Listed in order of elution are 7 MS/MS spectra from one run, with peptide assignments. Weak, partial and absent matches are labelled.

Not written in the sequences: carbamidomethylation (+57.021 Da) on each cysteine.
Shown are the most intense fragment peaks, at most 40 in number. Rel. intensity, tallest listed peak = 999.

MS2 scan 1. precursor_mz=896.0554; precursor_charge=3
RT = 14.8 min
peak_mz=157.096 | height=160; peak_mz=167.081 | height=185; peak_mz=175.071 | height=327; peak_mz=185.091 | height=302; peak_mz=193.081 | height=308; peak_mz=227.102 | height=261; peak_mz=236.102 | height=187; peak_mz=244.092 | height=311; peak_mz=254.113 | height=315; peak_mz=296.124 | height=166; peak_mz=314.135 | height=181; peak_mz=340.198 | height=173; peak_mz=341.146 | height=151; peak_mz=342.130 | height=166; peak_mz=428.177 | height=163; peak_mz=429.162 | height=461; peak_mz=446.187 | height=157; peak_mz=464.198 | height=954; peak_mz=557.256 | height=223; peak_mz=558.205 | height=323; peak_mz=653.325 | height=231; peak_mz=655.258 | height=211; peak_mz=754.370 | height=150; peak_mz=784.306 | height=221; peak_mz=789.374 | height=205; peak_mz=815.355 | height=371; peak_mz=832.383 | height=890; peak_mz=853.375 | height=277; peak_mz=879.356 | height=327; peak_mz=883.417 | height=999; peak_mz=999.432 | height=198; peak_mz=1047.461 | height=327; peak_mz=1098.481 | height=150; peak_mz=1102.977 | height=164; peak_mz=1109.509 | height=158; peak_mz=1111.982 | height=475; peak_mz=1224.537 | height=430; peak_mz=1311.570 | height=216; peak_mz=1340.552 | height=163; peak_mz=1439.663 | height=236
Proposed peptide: KPNPSETEPEDSKPEPSEDEPSSSS
ID confidence: fairly high
Intensity explained: 68%
From protein: Probable protein phosphatase 2C 21 (PPC4-2, O81716)
Matched peaks: 157.10 internal PS-CO | 167.08 internal PS-H2O | 175.07 y2-H2O | 185.09 internal PS | 193.08 y2 | 227.10 internal EP | 296.12 internal PSE-H2O | 314.14 internal PSE | 340.20 b3 | 342.13 internal PED | 428.18 internal NPSE | 429.16 internal PEDS | 446.19 y5-H2O | 464.20 y5 | 557.26 internal PEDSK | 558.21 internal PSEDE | 653.33 b6 | 655.26 internal PEPSED | 754.37 b7 | 883.42 b8 | 1047.46 b19 2+ | 1102.98 b20-H2O 2+ | 1109.51 b10 | 1111.98 b20 2+ | 1224.54 b11 | 1311.57 b12 | 1439.66 b13

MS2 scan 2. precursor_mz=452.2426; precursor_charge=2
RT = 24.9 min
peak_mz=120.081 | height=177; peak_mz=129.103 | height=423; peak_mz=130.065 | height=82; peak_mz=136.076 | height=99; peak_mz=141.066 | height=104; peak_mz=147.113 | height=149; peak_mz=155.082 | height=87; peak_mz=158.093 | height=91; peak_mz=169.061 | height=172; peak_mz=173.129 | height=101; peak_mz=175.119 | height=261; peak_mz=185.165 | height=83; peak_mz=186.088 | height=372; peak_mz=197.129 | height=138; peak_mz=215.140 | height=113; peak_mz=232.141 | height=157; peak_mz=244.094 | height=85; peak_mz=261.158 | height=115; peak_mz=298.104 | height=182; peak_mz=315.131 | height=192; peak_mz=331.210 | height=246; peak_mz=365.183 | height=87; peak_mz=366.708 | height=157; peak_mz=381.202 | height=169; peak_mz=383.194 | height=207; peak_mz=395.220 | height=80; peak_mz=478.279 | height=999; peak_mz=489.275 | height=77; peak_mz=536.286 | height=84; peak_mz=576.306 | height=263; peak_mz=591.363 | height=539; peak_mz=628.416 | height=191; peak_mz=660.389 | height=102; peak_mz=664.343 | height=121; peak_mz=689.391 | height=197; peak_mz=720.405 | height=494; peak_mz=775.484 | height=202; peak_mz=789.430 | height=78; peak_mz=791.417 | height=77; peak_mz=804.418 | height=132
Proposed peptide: VDISLDGGK
ID confidence: fairly high
Intensity explained: 18%
Matched peaks: 129.10 y1-H2O | 147.11 y1 | 261.16 y3 | 489.28 y5 | 576.31 y6 | 689.39 y7 | 804.42 y8

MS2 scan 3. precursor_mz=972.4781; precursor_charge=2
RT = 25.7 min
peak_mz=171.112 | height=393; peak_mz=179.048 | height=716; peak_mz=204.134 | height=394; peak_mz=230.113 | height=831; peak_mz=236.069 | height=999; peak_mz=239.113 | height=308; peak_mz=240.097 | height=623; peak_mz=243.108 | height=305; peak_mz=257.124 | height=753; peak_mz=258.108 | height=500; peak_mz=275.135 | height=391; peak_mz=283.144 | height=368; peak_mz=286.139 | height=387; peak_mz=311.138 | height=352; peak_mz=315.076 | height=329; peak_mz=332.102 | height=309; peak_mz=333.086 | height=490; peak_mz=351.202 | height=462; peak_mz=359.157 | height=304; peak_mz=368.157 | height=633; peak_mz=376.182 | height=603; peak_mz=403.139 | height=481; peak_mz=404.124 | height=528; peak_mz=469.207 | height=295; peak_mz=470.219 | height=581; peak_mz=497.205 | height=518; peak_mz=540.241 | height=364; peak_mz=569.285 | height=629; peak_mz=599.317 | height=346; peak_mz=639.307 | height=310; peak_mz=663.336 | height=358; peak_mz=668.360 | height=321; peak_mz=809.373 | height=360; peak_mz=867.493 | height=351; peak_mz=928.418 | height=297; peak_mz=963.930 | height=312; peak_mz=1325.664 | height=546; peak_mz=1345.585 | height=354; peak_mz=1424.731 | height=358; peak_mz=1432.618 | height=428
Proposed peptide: VAENGSVAKPVTGDVVANGC
ID confidence: fairly high
Intensity explained: 37%
Matched peaks: 171.11 b2 | 179.05 y1 | 236.07 y2 | 243.11 internal ANG | 332.10 y3-H2O | 333.09 y3-NH3 | 403.14 y4-H2O | 404.12 y4-NH3 | 470.22 internal PVTGD | 540.24 b6-H2O | 639.31 b7-H2O | 663.34 b14 2+ | 1325.66 b14 | 1424.73 b15

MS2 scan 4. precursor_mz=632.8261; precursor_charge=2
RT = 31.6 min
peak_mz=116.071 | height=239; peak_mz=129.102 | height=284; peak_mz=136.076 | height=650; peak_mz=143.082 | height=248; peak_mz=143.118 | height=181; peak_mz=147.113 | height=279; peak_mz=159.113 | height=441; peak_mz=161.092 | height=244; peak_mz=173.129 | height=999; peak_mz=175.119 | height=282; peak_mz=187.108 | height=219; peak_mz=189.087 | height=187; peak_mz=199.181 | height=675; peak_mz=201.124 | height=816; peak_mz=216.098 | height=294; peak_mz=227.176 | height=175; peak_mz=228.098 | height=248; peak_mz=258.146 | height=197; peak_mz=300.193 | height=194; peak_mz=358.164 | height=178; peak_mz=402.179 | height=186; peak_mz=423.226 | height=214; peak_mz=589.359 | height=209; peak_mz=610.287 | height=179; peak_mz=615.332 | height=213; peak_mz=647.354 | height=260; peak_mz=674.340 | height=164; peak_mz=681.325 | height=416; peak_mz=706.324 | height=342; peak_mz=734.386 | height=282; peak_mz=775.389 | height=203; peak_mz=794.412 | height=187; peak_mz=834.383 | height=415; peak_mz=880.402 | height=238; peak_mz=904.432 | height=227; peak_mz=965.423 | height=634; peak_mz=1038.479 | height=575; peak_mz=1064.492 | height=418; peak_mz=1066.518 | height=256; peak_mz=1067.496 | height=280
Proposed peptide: IIDEIAGDYAGK
ID confidence: fairly high
Intensity explained: 31%
Matched peaks: 129.10 y1-H2O | 136.08 Y immonium | 147.11 y1 | 187.11 y2-NH3 | 199.18 a2 | 227.18 b2 | 258.15 y3-NH3 | 358.16 internal IDE | 610.29 y6 | 681.33 y7 | 794.41 y8 | 1038.48 y10
Probably co-isolated: SIVMQCLEER (2+, m/z 632.81): 175.12 y1 | 201.12 b2 | 300.19 b3 | 706.32 y5 | 834.38 y6 | 965.42 y7 | 1064.49 y8

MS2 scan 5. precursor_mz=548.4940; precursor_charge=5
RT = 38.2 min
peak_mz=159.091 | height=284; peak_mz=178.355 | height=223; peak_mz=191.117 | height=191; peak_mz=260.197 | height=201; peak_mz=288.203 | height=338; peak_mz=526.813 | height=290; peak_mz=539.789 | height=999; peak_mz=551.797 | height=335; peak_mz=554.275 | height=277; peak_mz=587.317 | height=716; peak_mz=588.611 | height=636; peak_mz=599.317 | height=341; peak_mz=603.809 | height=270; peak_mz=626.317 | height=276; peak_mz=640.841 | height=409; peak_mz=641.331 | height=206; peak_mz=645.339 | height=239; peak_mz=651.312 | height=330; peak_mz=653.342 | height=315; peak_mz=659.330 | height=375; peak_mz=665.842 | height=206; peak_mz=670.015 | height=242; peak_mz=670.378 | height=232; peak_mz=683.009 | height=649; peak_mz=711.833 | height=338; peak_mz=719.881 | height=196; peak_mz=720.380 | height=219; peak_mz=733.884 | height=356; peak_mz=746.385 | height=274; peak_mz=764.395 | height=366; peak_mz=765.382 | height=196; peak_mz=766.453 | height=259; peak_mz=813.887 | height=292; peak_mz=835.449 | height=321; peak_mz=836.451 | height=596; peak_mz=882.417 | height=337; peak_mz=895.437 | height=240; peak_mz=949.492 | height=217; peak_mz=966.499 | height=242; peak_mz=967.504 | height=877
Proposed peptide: KLFDERPHVSAWVADITSRPSAQK
ID confidence: low
Matched peaks: 159.09 W immonium | 551.80 y10 2+ | 587.32 y11 2+ | 640.84 b11 2+ | 733.88 b12 2+ | 966.50 y18-H2O 2+

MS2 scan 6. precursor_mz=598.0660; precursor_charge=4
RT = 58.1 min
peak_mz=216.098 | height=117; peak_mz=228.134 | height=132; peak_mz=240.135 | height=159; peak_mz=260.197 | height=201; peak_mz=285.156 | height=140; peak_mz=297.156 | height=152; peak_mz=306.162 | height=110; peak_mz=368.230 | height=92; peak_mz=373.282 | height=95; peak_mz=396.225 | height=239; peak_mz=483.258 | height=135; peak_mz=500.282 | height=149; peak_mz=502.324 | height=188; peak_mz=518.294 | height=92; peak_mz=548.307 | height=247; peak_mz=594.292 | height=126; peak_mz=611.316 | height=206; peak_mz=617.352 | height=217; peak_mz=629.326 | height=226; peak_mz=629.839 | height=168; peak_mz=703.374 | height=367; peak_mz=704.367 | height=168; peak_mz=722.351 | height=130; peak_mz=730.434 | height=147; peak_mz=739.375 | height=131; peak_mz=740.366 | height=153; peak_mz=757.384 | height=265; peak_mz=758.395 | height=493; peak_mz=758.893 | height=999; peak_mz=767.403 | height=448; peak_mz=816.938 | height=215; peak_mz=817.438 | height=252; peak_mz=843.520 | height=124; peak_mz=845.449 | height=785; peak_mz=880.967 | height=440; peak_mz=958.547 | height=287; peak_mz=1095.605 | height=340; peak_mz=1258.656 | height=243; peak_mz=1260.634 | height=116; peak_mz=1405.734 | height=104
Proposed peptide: EKGVSQAGVQFYHDLIDELIK
ID confidence: high
Intensity explained: 88%
Matched peaks: 216.10 internal SQ | 228.13 internal VQ | 240.14 b2-H2O | 260.20 y2 | 285.16 internal GVQ | 297.16 b3-H2O | 306.16 b6-H2O 2+ | 373.28 y3 | 396.23 b4-H2O | 483.26 b5-H2O | 502.32 y4 | 548.31 y9 2+ | 611.32 b6-H2O | 617.35 y5 | 629.33 b6 | 629.84 y10 2+ | 703.37 y11 2+ | 730.43 y6 | 739.38 b8-H2O | 740.37 b8-NH3 | 757.38 b8 | 758.40 y12-H2O 2+ | 758.89 y12-NH3 2+ | 767.40 y12 2+ | 816.94 y13 2+ | 817.44 y13 2+ M+1 | 843.52 y7 | 845.45 y14 2+ | 880.97 y15 2+ | 958.55 y8 | 1095.61 y9 | 1405.73 y11

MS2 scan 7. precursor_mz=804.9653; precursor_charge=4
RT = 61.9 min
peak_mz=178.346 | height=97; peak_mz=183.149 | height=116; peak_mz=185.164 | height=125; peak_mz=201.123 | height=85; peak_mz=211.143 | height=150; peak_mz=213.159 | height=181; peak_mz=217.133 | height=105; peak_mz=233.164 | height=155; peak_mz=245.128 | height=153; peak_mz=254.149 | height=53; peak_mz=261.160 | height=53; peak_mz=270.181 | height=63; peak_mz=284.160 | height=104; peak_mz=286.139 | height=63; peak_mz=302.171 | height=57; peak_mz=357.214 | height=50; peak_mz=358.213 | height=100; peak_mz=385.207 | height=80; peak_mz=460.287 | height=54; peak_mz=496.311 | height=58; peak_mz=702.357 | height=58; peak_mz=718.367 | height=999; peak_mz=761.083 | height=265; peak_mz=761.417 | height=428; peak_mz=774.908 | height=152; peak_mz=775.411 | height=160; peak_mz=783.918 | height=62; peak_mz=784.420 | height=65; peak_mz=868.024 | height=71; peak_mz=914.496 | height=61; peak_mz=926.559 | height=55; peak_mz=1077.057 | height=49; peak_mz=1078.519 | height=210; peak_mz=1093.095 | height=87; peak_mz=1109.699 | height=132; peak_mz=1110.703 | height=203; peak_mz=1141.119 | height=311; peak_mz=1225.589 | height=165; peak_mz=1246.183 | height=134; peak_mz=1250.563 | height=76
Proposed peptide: VLVTTVIPLPPAEEKELTETLQEIIGAGKK
ID confidence: low
Matched peaks: 185.16 a2 | 213.16 b2 | 460.29 y5 | 496.31 b5-H2O | 761.08 y21 3+ | 761.42 y21 3+ M+1 | 1141.12 y21 2+ | 1246.18 y23 2+

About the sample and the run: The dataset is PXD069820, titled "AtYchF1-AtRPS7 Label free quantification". The sample was obtained from Arabidopsis thaliana. Sample details: material: whole seedlings; time: 11 days old. Proteolytic enzyme: trypsin. The peptide ions were fragmented by HCD; the mass spectrometer was Orbitrap Fusion Lumos.